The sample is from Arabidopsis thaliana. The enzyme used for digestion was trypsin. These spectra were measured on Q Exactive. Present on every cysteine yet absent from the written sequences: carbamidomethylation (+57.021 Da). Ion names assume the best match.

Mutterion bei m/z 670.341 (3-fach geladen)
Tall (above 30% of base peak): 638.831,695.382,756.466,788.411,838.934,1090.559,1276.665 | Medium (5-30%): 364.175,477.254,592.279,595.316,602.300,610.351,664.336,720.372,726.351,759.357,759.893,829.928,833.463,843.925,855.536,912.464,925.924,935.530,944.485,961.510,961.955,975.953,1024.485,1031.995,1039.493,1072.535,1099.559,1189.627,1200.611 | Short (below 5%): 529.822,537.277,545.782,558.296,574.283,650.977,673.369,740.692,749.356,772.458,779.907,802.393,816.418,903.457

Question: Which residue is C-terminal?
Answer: Lysine [K].

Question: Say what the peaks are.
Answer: 477.25 -> y4, 537.28 -> y9-NH3++, 545.78 -> y9++, 592.28 -> y5, 595.32 -> y10++, 638.83 -> y11++, 664.34 -> p-H2O+++, 695.38 -> y12++, 720.37 -> y6, 759.89 -> y13++, 779.91 -> y14-NH3++, 788.41 -> y14++, 816.42 -> y7-NH3, 829.93 -> y15-H2O++, 833.46 -> y7, 838.93 -> y15++, 903.46 -> y16-H2O++, 912.46 -> y16++, 944.49 -> y8-NH3, 961.51 -> y8, 1072.54 -> y9-H2O, 1090.56 -> y9, 1189.63 -> y10, 1276.67 -> y11

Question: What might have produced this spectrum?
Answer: GGAFTGEISVEQLKDLGCK (99%)